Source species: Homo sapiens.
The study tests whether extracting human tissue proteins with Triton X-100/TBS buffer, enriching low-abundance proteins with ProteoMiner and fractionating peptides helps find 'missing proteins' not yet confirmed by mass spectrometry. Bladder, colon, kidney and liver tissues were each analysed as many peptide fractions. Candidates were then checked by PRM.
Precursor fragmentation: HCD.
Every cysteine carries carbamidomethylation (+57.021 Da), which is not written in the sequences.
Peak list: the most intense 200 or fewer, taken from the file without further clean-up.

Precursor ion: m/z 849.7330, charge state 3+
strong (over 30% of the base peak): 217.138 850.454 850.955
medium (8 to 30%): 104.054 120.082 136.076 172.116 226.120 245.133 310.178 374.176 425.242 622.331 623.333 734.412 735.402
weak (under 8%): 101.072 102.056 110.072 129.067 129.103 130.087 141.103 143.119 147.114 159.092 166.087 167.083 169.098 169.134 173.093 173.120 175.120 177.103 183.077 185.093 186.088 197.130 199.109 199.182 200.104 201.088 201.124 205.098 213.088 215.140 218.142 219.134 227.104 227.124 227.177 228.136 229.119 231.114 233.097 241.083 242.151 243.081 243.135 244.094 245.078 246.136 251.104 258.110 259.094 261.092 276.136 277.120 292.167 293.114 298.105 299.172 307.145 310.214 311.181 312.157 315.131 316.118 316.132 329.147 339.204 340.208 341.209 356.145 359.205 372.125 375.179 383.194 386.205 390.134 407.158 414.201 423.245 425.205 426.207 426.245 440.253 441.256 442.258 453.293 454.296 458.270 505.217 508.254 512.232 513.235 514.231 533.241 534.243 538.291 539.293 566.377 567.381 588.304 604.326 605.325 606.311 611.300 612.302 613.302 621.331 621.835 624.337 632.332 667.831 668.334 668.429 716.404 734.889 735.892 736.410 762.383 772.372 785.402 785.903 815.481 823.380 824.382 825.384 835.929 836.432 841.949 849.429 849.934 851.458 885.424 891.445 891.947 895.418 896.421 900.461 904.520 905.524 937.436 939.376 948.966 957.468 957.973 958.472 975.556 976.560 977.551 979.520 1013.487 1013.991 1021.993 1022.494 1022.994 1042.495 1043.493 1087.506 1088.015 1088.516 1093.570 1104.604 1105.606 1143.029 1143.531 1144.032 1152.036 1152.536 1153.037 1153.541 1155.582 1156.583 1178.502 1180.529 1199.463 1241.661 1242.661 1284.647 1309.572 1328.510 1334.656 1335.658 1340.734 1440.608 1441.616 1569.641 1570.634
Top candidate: MIEMEDQTNDVHEAGIPVLDYK
Estimated confidence: 99%
Could also be: none
Modifications: none | Precursor mass error: +4.0 ppm | Intensity explained: 45% | Taxon: Homo sapiens | Neutral mass: 2546.177 Da | Order not shown by the fragments: M1-I2, D6-Q7, N9-D10, G15-I16, P17-V18
What each peak is: 147.114 is y_1 | 310.178 is y_2 | 425.205 is y_3 | 538.291 is y_4 | 734.412 is y_6 | 904.520 is y_8 | 975.556 is y_9 | 1104.604 is y_10 | 1241.661 is y_11 | 621.331 is y_11++ | 1340.734 is y_12 | 785.402 is y_14++ | 835.929 is y_15++ | 957.468 is y_17++ | 1021.993 is y_18++ | 1087.506 is y_19++ | 1152.036 is y_20++ | 245.133 is b_2 | 374.176 is b_3 | 505.217 is b_4 | 129.103 is y_1-H2O | 130.087 is y_1-NH3 | 292.167 is y_2-H2O | 716.404 is y_6-H2O | 891.445 is y_16-NH3++ | 948.966 is y_17-NH3++ | 1013.487 is y_18-NH3++ | 1143.029 is y_20-H2O++ | 217.138 is a_2 | 129.067 is int. AG | 169.134 is int. PV-CO | 173.093 is int. EA-CO | 183.077 is int. EA-H2O | 197.130 is int. PV | 201.088 is int. EA | 201.124 is int. LD-CO | 215.140 is int. IE-CO | 229.119 is int. LD | 233.097 is int. EM-CO | 242.151 is int. AGI | 243.081 is int. EM-H2O | 243.135 is int. IE | 244.094 is int. DQ | 245.078 is int. ED | 258.110 is int. EAG | 261.092 is int. EM | 310.214 is int. IPV | 329.147 is int. NDV | 339.204 is int. AGIP | 372.125 is int. EME-H2O | 390.134 is int. EME | 425.242 is int. PVLD | 588.304 is int. PVLDY | 101.072 is Imm-Q | 102.056 is Imm-E | 104.054 is Imm-M | 110.072 is Imm-H | 136.076 is Imm-Y | 218.142 is a_2 iso1 | 246.136 is b_2 iso1 | 311.181 is y_2 iso1 | 375.179 is b_3 iso1 | 426.207 is y_3 iso1 | 426.245 is int. PVLD iso1 | 539.293 is y_4 iso1 | 621.835 is y_11++ iso1 | 785.903 is y_14++ iso1 | 836.432 is y_15++ iso1 | 891.947 is y_16-NH3++ iso1 | 905.524 is y_8 iso1 | 957.973 is y_17++ iso1 | 958.472 is y_17++ iso2 | 976.560 is y_9 iso1 | 1013.991 is y_18-NH3++ iso1 | 1022.494 is y_18++ iso1 | 1022.994 is y_18++ iso2 | 1088.015 is y_19++ iso1 | 1088.516 is y_19++ iso2 | 1105.606 is y_10 iso1 | 1143.531 is y_20-H2O++ iso1 | 1144.032 is y_20-H2O++ iso2 | 1152.536 is y_20++ iso1 | 1153.037 is y_20++ iso2 | 1153.541 is y_20++ iso3 | 1242.661 is y_11 iso1